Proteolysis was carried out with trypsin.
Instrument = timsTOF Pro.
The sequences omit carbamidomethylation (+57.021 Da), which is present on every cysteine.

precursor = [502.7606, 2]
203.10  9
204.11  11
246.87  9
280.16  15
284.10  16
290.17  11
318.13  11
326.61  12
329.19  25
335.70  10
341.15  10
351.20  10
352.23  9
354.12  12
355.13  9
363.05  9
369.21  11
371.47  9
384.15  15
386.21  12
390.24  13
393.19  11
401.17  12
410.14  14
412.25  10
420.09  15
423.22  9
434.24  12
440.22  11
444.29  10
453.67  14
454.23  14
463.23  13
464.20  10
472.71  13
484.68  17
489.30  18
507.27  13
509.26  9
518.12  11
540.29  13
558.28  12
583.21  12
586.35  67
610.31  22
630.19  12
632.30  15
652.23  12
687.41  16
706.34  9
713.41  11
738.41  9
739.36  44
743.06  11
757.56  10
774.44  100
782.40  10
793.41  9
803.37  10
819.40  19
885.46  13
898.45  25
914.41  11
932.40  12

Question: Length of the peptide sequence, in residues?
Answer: 10 residues.

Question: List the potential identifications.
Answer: {"TESTPVTAAK": "99%"}

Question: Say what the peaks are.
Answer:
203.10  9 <a2>
204.11  11 <?>
246.87  9 <?>
280.16  15 <?>
284.10  16 <?>
290.17  11 <?>
318.13  11 <b3>
326.61  12 <?>
329.19  25 <?>
335.70  10 <?>
341.15  10 <?>
351.20  10 <?>
352.23  9 <?>
354.12  12 <?>
355.13  9 <?>
363.05  9 <?>
369.21  11 <?>
371.47  9 <?>
384.15  15 <?>
386.21  12 <?>
390.24  13 <y4>
393.19  11 <?>
401.17  12 <b4-18>
410.14  14 <?>
412.25  10 <?>
420.09  15 <?>
423.22  9 <?>
434.24  12 <?>
440.22  11 <?>
444.29  10 <?>
453.67  14 <?>
454.23  14 <?>
463.23  13 <?>
464.20  10 <?>
472.71  13 <?>
484.68  17 <?>
489.30  18 <y5>
507.27  13 <?>
509.26  9 <?>
518.12  11 <?>
540.29  13 <?>
558.28  12 <?>
583.21  12 <?>
586.35  67 <y6>
610.31  22 <?>
630.19  12 <?>
632.30  15 <?>
652.23  12 <?>
687.41  16 <y7>
706.34  9 <?>
713.41  11 <?>
738.41  9 <?>
739.36  44 <?>
743.06  11 <?>
757.56  10 <?>
774.44  100 <y8>
782.40  10 <?>
793.41  9 <?>
803.37  10 <?>
819.40  19 <?>
885.46  13 <y9-18>
898.45  25 <?>
914.41  11 <?>
932.40  12 <?>

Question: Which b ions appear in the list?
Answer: b3.

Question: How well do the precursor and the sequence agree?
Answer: Error in ppm: -11.9 (calculated m/z 502.7666).

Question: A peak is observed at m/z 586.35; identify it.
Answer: The peak at m/z 586.35 is y6: the last 6 residues (PVTAAK), charge 1+.

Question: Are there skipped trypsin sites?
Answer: None.